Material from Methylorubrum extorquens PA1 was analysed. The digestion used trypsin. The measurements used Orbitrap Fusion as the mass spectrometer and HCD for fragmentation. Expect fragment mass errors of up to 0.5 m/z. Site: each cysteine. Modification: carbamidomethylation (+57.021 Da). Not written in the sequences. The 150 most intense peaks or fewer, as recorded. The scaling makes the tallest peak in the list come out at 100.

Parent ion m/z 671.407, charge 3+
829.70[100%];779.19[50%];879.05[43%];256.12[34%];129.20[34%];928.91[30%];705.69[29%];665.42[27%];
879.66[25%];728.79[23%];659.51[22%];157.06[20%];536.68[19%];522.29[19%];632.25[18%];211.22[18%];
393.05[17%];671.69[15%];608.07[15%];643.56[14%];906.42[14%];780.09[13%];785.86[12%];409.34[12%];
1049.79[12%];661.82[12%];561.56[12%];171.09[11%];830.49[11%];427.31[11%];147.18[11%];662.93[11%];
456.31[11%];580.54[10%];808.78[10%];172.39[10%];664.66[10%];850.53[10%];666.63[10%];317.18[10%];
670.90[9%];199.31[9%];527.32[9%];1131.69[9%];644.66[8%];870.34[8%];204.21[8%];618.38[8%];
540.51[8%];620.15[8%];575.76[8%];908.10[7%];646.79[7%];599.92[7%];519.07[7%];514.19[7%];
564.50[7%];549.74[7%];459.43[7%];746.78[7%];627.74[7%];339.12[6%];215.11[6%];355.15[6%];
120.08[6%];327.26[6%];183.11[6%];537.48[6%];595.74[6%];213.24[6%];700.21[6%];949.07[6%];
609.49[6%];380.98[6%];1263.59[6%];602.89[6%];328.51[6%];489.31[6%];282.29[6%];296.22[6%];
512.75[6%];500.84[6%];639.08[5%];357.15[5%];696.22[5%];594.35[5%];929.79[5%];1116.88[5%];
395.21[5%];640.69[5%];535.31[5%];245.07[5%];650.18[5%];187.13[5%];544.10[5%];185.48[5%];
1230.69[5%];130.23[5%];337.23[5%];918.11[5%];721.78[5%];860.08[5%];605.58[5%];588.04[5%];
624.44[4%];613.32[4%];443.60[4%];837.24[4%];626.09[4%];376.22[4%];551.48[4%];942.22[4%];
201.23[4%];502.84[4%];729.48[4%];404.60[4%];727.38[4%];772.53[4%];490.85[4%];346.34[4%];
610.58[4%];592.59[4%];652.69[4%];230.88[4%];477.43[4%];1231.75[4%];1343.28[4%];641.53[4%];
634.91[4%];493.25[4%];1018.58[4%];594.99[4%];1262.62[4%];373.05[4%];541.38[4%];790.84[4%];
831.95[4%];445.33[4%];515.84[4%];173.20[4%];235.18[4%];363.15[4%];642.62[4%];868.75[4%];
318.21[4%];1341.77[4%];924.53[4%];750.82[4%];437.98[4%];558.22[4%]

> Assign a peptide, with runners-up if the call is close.
#1 GVVVTFFGRPVLVNPLLGK (confidence 0.99)

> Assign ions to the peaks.
120.08 (imm. F), 129.20 (a2 or y1-H2O), 147.18 (y1), 157.06 (b2), 204.21 (y2), 256.12 (b3), 317.18 (y3), 355.15 (b4), 427.31 (y8++), 456.31 (b5), 527.32 (y5), 580.54 (b11++), 632.25 (y12++), 665.42 (p-H2O+++), 705.69 (y13++), 779.19 (y14++), 829.70 (y15++), 879.05 (y16++), 928.91 (y17++), 1049.79 (y10)